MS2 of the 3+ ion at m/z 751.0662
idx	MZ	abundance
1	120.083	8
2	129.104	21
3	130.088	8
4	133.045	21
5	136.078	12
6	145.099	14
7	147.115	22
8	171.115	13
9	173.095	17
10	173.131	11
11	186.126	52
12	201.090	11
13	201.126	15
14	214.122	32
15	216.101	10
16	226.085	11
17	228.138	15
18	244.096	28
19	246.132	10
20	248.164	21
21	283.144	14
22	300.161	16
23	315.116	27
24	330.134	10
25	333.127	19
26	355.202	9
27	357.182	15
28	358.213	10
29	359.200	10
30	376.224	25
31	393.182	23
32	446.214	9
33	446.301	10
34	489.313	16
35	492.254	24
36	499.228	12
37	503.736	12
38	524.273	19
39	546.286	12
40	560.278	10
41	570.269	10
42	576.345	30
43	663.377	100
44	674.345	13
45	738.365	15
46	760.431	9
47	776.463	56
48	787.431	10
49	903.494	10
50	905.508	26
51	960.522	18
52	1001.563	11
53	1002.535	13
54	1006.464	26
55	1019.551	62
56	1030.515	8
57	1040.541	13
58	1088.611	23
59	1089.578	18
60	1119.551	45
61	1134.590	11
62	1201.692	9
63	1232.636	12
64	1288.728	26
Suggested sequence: ATC(cam)LTSKEDLINELSSIQTK [0.99]
Mods: carbamidomethylation on C3
Elemental formula: C94H163N25O36S
Calculated monoisotopic mass: 2250.1413 Da
Mass error: +15.7 ppm
Explained intensity: 61%
Bonds covered: 14 of 19
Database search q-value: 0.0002
From protein: DNA mismatch repair protein MutS (mutS, A0AAW8R8V5)
Taxon: Carnobacterium divergens
Measured neutral mass: 2250.177 Da
Annotation: 129.104 (y1-H2O); 130.088 (y1-NH3); 133.045 (imm. C(cam)); 145.099 (a2); 147.115 (y1); 173.095 (b2); 173.131 (internal LS-CO); 201.126 (internal LS); 216.101 (internal NE-CO); 226.085 (internal NE-H2O); 228.138 (internal IN); 244.096 (internal NE); 248.164 (y2); 315.116 (b3-H2O); 333.127 (b3); 357.182 (internal INE); 358.213 (y3-H2O); 359.200 (y3-NH3); 376.224 (y3); 446.214 (b4); 489.313 (y4); 503.736 (b9^2+); 560.278 (b10^2+); 576.345 (y5); 663.377 (y6); 738.365 (b13^2+); 776.463 (y7); 903.494 (y16^2+); 905.508 (y8); 1006.464 (b9); 1019.551 (y9); 1119.551 (b10); 1232.636 (b11)
Likely also present: NVSLSNDNIVSLVK, 2+, precursor 751.43. Ions: 214.122 (b2); 446.301 (y4); 1088.611 (y10); 1201.692 (y11); 1288.728 (y12)

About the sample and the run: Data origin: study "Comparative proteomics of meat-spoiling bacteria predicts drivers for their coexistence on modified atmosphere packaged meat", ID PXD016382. Sample details: material: bacterial cells; medium: meat simulation medium; time: exponential growth phase. Protease: trypsin. Fragment spectra were generated by HCD and measured on Q Exactive HF-X.